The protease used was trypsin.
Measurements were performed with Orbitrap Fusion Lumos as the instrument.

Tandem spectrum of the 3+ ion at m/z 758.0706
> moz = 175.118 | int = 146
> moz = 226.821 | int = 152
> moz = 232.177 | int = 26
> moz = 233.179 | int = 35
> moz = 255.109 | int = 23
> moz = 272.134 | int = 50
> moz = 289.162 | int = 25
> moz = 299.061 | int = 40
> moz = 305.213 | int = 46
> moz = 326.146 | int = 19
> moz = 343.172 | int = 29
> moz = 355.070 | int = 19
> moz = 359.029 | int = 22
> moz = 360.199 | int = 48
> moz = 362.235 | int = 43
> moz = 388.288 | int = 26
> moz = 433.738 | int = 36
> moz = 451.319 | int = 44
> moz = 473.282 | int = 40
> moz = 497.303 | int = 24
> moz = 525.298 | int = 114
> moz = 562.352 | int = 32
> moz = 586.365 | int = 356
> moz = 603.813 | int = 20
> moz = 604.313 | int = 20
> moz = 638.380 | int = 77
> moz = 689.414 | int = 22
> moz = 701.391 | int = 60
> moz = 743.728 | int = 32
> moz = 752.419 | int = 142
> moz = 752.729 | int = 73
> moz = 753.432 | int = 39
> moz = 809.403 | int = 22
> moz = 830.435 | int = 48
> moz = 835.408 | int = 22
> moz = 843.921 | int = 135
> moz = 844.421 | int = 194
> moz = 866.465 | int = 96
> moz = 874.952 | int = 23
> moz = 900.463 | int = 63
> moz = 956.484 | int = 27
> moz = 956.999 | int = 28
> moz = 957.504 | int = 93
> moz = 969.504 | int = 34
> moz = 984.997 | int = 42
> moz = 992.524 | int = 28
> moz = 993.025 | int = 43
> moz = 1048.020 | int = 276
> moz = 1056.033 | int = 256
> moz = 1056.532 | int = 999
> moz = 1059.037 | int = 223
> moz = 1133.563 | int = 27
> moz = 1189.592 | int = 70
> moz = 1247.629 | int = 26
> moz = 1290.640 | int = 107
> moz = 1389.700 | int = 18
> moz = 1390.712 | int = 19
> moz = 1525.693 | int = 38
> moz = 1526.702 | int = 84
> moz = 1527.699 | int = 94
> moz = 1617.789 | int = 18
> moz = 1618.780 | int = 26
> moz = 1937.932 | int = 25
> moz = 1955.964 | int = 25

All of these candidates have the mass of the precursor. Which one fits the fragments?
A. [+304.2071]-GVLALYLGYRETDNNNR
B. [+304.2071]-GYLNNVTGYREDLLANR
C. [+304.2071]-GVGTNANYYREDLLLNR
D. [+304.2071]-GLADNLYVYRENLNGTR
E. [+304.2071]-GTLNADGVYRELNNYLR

[+304.2071]-GYLNNVTGYREDLLANR, listed as B.

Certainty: confident
Ion assignments: 175.118 = y1 | 272.134 = y2-NH3 | 289.162 = y2 | 305.213 = cleaved tag | 343.172 = y3-NH3 | 360.199 = y3 | 362.235 = b1 | 473.282 = y4 | 497.303 = a2 | 525.298 = b2 | 586.365 = y5 | 603.813 = y10^2 | 604.313 = y10^2+i | 638.380 = b3 | 701.391 = y6 | 752.419 = b4 | 809.403 = y14-NH3^2 | 830.435 = y7 | 835.408 = b12-NH3^2 | 843.921 = b12^2 | 844.421 = b12^2+i | 866.465 = b5 | 900.463 = b13^2 | 956.999 = b14^2 | 969.504 = y8-NH3 | 992.524 = b15^2 | 993.025 = b15^2+i | 1189.592 = y10-NH3 | 1290.640 = y11-NH3 | 1389.700 = y12-NH3 | 1390.712 = y12-NH3+i | 1617.789 = y14-NH3 | 1618.780 = y14-NH3+i